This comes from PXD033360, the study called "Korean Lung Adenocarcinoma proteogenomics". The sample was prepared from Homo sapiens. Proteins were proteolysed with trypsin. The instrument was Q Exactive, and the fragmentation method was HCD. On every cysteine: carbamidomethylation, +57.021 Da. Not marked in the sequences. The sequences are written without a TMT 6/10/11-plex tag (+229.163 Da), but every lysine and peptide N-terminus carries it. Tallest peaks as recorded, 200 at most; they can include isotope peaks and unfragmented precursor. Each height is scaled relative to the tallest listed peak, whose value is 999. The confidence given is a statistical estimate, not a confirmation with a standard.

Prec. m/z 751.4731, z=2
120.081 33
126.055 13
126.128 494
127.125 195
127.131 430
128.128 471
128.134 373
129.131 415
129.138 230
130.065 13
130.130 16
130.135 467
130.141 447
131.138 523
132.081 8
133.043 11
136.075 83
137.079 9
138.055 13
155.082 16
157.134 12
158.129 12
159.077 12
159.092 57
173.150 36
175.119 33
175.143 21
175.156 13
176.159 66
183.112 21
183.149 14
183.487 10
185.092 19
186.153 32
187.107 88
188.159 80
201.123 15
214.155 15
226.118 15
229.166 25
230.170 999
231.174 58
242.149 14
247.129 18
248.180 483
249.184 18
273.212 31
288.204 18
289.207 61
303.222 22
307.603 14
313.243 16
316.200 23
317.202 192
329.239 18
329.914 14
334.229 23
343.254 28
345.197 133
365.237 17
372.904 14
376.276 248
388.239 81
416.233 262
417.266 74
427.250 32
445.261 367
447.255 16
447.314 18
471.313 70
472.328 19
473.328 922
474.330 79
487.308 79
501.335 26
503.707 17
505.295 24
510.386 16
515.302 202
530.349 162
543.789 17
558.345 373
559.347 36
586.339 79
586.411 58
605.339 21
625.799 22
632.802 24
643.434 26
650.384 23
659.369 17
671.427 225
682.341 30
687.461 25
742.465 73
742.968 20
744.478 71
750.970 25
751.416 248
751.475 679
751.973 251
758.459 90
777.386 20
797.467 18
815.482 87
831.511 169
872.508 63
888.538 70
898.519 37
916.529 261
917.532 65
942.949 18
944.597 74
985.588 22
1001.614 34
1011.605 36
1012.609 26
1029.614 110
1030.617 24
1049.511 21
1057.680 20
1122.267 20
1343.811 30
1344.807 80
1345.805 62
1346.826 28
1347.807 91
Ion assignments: 376.28 y1, 473.33 y2, 586.41 y3, 687.46 y4, 744.48 y5, 831.51 y6, 944.60 y7, 1057.68 y8, 317.20 b1, 445.26 b2, 558.35 b3, 671.43 b4, 758.46 b5, 815.48 b6, 916.53 b7, 1029.61 b8, 427.25 b2-H2O, 797.47 b6-H2O, 898.52 b7-H2O, 1011.61 b8-H2O, 289.21 a1, 417.27 a2, 530.35 a3, 643.43 a4, 888.54 a7, 1001.61 a8, 742.47 p-H2O++, 751.48 p++, 159.08 internal GT, 183.11 internal LS-H2O, 201.12 internal LS, 214.16 internal QI-CO, 242.15 internal QI, 230.17 whole tag, 126.13 tag reporter, 127.13 tag reporter, 127.13 tag reporter, 128.13 tag reporter, 128.13 tag reporter, 129.13 tag reporter, 129.14 tag reporter, 130.13 tag reporter, 130.14 tag reporter, 130.14 tag reporter, 131.14 tag reporter, 231.17 whole tag 13C, 474.33 y2 13C, 559.35 b3 13C, 742.97 p-H2O++ 13C, 751.97 p++ 13C, 917.53 b7 13C, 1012.61 b8-H2O 13C, 1030.62 b8 13C
Candidate: SQILSGTLPK
Probability correct: 0.80
Next best: SQLLSGTLPK 0.15
The I/L forms fit the peaks equally well.
Measured neutral mass: 1500.932 Da